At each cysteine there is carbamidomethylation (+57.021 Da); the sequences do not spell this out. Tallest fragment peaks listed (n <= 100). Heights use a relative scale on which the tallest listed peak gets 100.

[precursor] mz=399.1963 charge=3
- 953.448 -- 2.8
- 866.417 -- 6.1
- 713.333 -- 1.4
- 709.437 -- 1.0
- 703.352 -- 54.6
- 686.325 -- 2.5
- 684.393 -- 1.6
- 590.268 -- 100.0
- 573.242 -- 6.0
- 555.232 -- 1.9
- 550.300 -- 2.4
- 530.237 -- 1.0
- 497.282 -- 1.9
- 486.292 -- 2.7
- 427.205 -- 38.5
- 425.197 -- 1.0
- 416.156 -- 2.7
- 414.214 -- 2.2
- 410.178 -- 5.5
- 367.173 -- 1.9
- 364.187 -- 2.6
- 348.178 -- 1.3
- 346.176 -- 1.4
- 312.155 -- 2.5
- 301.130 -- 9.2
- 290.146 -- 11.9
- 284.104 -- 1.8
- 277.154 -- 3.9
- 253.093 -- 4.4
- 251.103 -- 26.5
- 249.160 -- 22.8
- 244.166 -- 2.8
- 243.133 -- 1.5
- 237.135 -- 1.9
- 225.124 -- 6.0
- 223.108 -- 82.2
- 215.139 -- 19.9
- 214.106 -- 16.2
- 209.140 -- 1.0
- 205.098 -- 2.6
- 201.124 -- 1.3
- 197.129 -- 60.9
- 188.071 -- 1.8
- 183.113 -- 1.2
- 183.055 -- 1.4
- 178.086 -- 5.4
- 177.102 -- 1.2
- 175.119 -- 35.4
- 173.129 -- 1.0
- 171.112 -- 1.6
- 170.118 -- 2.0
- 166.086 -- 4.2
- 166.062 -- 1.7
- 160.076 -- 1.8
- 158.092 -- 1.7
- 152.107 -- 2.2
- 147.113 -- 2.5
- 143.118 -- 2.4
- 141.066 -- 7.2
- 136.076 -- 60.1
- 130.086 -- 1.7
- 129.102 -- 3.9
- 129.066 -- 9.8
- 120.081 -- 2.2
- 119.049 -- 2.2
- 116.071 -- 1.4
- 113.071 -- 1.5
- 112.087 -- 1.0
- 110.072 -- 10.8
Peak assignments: 175.119 y1+ +R | 290.146 y2+ +D | 427.205 y3+ +H | 214.106 y3++ | 590.268 y4+ +Y | 703.352 y5+ +I | 866.417 y6+ +Y | 953.448 y7+ +S | 243.133 b2+ +EL | 158.092 y1-NH3+ | 410.178 y3-NH3+ | 573.242 y4-NH3+ | 686.325 y5-NH3+ | 425.197 y6-NH3++ | 225.124 b2-H2O+ | 312.155 b3-H2O+ | 215.139 a2+ | 173.129 int LS-CO | 183.113 int LS-H2O | 201.124 int LS | 223.108 int SY-CO | 249.160 int YI-CO | 251.103 int SY | 253.093 int HD | 277.154 int YI | 301.130 int YH | 346.176 int LSY-H2O | 364.187 int LSY | 414.214 int IYH | 416.156 int YHD | 110.072 imm H | 112.087 imm R-NH3 | 136.076 imm Y
Assignment: ELSYIYHDR
Confidence in the match: secure
Theoretical neutral mass: 1194.5669 Da
Error: +0.1 ppm
Share of listed intensity explained: 79%
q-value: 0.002

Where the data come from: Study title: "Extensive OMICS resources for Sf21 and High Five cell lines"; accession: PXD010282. Species listed for the study: Spodoptera frugiperda and Trichoplusia ni. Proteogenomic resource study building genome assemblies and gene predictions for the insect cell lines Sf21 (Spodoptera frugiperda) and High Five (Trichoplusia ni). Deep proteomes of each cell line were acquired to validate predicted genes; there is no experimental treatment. The sample: strain: Sf21; material: cells; extract: tryptic peptides, high pH reversed-phase prefractionated; method: MaxQuant Andromeda peak list, HCD FTMS. enzyme=trypsin. Fragment m/z values are singly charged equivalents where a charge could be assigned, and as recorded otherwise.